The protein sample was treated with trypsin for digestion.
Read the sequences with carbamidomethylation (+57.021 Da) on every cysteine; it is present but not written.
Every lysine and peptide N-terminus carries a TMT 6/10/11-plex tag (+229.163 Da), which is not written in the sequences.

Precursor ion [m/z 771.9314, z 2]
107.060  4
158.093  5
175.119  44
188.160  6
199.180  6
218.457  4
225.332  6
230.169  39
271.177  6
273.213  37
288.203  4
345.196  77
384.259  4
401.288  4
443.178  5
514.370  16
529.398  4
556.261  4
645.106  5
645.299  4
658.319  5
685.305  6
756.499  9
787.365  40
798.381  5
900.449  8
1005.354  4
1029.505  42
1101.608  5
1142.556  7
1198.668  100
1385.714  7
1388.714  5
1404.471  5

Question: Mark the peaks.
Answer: 175.119: y1, 288.203: y2, 401.288: y3, 514.370: y4, 756.499: y6, 1101.608: y9, 1198.668: y10, 345.196: b1, 658.319: b4, 787.365: b5, 900.449: b6, 1029.505: b7, 158.093: y1-NH3, 271.177: y2-NH3, 384.259: y3-NH3, 443.178: PSEE internal, 556.261: PSEEI internal, 685.305: PSEEIE internal, 230.169: intact tag

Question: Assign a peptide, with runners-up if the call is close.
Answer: DPSEEIEILLR, very strong, 99%

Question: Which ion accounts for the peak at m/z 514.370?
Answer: Ion: y4. m/z: 514.370. Corresponds to the last 4 residues (ILLR), charge 1+.